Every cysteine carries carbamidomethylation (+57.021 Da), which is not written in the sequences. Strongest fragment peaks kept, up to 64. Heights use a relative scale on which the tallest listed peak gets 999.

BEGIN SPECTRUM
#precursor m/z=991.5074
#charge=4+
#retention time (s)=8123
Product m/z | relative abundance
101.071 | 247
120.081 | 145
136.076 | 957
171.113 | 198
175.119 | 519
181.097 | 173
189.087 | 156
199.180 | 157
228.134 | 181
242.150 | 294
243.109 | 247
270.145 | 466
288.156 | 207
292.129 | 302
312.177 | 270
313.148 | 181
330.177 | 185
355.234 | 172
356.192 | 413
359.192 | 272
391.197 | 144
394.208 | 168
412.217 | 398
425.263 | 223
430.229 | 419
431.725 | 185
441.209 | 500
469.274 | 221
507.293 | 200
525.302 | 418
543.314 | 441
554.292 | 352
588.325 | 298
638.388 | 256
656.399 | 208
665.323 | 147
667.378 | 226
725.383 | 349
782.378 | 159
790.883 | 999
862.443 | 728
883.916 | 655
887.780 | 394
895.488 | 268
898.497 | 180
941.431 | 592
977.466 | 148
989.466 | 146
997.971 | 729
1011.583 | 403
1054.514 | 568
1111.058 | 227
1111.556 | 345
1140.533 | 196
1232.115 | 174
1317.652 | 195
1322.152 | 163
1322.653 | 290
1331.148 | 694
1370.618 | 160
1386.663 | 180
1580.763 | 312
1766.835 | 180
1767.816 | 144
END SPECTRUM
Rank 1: STVAALLQNLYQPTGGQLLLDGEPLTEYDHHYLHR
Est. probability: 0.99
Also possible: none
Modified residues: none
Formula: C178H272N48O55
Mass error: +1.1 ppm
Matched intensity: 89%
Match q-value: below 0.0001
Protein match: Antigen peptide transporter 2 (Tap2, P36371)
Position in protein: 509-543
Taxon: Mus musculus
Measured neutral mass: 3962.000 Da
Stretches of unproven order: S1-T2, Q8-N9, Y11-Q12, P13-T14, G15-Q17, G22-E23, P24-L25, T26-E27
Marked peaks:
101.071 → immonium Q
136.076 → immonium Y
171.113 → internal VA
175.119 → y1
189.087 → b2
228.134 → internal NL
242.150 → internal LQ
243.109 → internal QN
270.145 → b3-18
288.156 → b3
292.129 → internal YQ
312.177 → y2
313.148 → internal PTGG
355.234 → internal LLQ
356.192 → internal LQN
359.192 → b4
391.197 → internal NLY
412.217 → b5-18
425.263 → y3
430.229 → b5
431.725 → y6^2+
441.209 → internal PTGGQ
469.274 → internal LLQN
525.302 → b6-18
543.314 → b6
554.292 → internal PTGGQL
588.325 → y4
638.388 → b7-18
656.399 → b7
725.383 → y5
790.883 → y12^2+
862.443 → y6
883.916 → y14^2+
887.780 → y23^3+
898.497 → b9
941.431 → y15^2+
977.466 → y7
989.466 → y16-17^2+
997.971 → y16^2+
1011.583 → b10
1054.514 → y17^2+
1111.058 → y18^2+
1111.556 → y18^2+ isotope
1140.533 → y8
1232.115 → y21^2+
1322.152 → y23-18^2+
1322.653 → y23-17^2+
1331.148 → y23^2+
1370.618 → y10
1386.663 → y24-17^2+
1580.763 → y12
1766.835 → y14

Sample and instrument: Sample source (organism): Mus musculus. Recorded for this sample: genotype: wild type; material: intestine; extract: integral membrane fraction (carbonate-extracted); time: adult. The digest was prepared with trypsin.